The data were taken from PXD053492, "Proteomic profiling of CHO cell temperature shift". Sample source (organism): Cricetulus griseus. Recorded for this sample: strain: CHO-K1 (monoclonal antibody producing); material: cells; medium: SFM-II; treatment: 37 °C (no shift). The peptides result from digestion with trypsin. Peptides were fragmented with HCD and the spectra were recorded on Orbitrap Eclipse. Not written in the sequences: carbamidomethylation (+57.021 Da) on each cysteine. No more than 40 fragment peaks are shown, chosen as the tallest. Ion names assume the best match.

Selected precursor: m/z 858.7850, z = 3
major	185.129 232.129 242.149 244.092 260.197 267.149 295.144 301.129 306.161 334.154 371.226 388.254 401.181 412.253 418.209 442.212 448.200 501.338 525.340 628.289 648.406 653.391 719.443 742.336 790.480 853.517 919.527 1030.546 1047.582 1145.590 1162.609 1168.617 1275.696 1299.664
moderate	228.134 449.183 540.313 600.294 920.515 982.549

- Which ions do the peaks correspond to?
  260.197 y2 +IK, 388.254 y3 +Q, 501.338 y4 +L, 648.406 y5 +F, 719.443 y6 +A, 790.480 y7 +A, 919.527 y8 +E, 1047.582 y9 +Q, 1162.609 y10 +D, 1275.696 y11 +L, 185.129 b2 +IA, 412.253 b4 +VQ, 525.340 b5 +L, 653.391 b6 +Q, 853.517 b8 +SI, 982.549 b9 +E, 1168.617 b11 +AD, 1299.664 b12 +M, 371.226 y3-NH3, 1030.546 y9-NH3, 1145.590 y10-NH3, 228.134 int. VQ, 242.149 int. QL, 244.092 int. DQ

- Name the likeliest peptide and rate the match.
  IAVQLQSIEADMLDQEAAFLQIK [almost certain]

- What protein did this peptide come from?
  Golgin subfamily A member 3 isoform X1 (Golga3, A0A9J7GW86), residues 648 to 670; the same sequence is also encoded elsewhere (other genes: 1).

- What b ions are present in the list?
  b2, b4, b5, b6, b8, b9, b11 and b12.